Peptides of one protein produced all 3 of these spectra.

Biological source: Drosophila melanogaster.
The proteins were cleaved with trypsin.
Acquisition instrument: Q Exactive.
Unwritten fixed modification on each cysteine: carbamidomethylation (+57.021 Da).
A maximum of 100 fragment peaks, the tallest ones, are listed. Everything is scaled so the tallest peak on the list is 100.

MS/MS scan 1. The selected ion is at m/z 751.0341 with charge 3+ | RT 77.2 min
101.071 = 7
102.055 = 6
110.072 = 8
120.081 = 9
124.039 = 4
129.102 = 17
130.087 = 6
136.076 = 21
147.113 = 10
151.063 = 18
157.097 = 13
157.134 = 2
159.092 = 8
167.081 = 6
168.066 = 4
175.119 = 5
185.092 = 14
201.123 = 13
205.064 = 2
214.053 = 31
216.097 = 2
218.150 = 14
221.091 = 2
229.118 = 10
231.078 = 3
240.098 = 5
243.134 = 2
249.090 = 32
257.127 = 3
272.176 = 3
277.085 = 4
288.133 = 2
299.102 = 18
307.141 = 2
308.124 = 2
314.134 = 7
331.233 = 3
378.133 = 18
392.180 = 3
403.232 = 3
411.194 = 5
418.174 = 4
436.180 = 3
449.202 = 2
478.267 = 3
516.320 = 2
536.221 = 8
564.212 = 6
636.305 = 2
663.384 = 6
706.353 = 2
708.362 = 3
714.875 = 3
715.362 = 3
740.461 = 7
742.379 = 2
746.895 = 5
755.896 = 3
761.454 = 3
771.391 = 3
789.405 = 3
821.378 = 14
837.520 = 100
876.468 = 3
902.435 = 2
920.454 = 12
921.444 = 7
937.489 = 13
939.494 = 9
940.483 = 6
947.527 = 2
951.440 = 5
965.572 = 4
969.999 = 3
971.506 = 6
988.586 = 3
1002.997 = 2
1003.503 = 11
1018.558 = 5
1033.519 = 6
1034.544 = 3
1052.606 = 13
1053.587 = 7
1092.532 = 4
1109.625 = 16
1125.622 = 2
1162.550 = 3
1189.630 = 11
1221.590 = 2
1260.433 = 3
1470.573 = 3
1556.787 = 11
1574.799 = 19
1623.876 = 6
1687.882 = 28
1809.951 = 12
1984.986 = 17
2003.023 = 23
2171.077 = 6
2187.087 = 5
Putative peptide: TM[Oxidation]EWIEQQHLNSFLM[Oxidation]IAK [near certain, 99%]
Assigned peaks:
Q immonium: 101.071
E immonium: 102.055
H immonium: 110.072
F immonium: 120.081
y1-H2O: 129.102
y1-NH3: 130.087
y1: 147.113
W immonium: 159.092
b2-CH4SO: 185.092
y2-NH3: 201.123
y2: 218.150
b2-H2O: 231.078
b2: 249.090
b3-CH4SO: 314.134
y3: 331.233
b3: 378.133
y4: 478.267
a4: 536.221
b4: 564.212
y12-NH3(2+): 714.875
y7-CH4SO: 761.454
y15(2+): 937.489
y8: 939.494
y9-CH4SO: 988.586
y10: 1189.630
y13-H2O: 1556.787
y13: 1574.799
y14-CH4SO: 1623.876
y14: 1687.882
y16-H2O: 1984.986
y16: 2003.023
Another precursor seems to contribute: DIYGSQPPLELIR, 2+, precursor 750.91. Ions: y1 175.119, b2 229.118, b3 392.180, b4 449.202, y6 740.461, y7 837.520, y8 965.572, y9 1052.606, y10 1109.625

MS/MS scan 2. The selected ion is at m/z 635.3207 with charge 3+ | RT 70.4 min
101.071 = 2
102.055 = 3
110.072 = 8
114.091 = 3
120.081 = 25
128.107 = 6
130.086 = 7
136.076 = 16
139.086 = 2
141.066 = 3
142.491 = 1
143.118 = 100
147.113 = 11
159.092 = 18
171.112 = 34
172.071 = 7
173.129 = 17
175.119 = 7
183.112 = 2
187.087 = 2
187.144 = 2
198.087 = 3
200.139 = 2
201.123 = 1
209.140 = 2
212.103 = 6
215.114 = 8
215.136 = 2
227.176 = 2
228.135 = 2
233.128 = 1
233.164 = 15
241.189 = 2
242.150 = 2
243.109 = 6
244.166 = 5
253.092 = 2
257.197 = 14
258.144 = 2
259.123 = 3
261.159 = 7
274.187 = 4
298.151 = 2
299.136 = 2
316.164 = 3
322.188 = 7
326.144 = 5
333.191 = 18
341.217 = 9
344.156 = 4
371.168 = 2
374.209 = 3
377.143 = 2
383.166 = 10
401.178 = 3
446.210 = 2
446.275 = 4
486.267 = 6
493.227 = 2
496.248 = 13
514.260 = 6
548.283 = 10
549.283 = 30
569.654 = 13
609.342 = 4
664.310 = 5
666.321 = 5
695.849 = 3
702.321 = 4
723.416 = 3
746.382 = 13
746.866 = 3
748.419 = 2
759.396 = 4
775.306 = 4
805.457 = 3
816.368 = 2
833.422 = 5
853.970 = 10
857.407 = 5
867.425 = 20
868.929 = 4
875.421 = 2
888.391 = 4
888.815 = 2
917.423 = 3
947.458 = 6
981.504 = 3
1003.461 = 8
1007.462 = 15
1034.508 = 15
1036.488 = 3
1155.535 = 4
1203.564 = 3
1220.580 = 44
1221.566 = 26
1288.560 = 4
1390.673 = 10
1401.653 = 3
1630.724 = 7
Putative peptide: AVGGGATGIWSNSHYIWK [near certain, 99%]
Assigned peaks:
H immonium: 110.072
y1-NH3: 130.086
Y immonium: 136.076
a2: 143.118
y1: 147.113
W immonium: 159.092
b2: 171.112
internal GGG: 172.071
a3: 200.139
b3: 228.135
internal GGGA: 243.109
y2-NH3: 316.164
y2: 333.191
y3: 446.275
a7: 486.267
b7-H2O: 496.248
b7: 514.260
y4: 609.342
y11(2+): 695.849
y12(2+): 746.382
y6: 833.422
y16(2+): 867.425
y7: 947.458
y8: 1034.508
y9-NH3: 1203.564
y9: 1220.580
y11: 1390.673

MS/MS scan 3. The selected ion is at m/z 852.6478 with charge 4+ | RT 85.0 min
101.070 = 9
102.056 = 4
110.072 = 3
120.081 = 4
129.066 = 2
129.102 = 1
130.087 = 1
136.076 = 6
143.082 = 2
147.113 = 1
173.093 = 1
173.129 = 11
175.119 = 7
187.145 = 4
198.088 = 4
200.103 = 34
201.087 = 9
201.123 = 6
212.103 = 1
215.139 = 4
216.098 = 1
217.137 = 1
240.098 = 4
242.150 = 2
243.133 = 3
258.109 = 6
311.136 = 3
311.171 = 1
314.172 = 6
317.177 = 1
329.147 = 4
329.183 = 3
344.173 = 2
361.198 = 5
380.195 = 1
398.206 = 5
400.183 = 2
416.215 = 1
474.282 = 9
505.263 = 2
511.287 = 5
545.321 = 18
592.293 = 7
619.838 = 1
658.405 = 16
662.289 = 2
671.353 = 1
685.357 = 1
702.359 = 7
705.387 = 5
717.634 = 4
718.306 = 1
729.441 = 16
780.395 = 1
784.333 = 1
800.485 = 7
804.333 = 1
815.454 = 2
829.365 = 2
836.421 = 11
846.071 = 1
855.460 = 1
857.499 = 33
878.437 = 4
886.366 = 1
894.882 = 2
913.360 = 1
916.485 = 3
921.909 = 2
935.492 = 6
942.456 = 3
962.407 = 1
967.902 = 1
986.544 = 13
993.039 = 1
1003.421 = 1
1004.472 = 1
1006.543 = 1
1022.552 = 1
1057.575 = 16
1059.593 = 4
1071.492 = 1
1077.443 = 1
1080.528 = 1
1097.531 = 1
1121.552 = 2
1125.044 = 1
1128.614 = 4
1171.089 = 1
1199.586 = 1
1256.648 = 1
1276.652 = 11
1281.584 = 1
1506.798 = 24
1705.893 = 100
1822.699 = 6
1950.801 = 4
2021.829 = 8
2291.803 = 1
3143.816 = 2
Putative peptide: SLQSIGCSEVHVDNM[Oxidation]DYAEQAAEGAALAIWR [near certain, 99%]
Assigned peaks:
Q immonium: 101.070
E immonium: 102.056
H immonium: 110.072
Y immonium: 136.076
a2: 173.129
y1: 175.119
internal GAA: 200.103
b2: 201.123
internal AEG-H2O: 240.098
internal AEG: 258.109
b3-H2O: 311.171
internal VDN: 329.147
b3: 329.183
y2-NH3: 344.173
y2: 361.198
b4-H2O: 398.206
internal AEQA: 400.183
b4: 416.215
y3: 474.282
b5-H2O: 511.287
y4: 545.321
y12-H2O(2+): 619.838
y5: 658.405
y6: 729.441
y7: 800.485
y8: 857.499
b16-NH3(2+): 886.366
b16(2+): 894.882
b17-NH3(2+): 967.902
y9: 986.544
b18-NH3(2+): 1003.421
y10: 1057.575
y11: 1128.614

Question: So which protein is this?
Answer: Cytosol aminopeptidase (S-Lap3, Q961W5).

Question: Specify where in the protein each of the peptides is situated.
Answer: SLQSIGCSEVHVDNMDYAEQAAEGAALAIWR (143-173), TMEWIEQQHLNSFLMIAK (248-265), AVGGGATGIWSNSHYIWK (411-428).

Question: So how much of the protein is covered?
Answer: Covered residues: 67/535 (13%).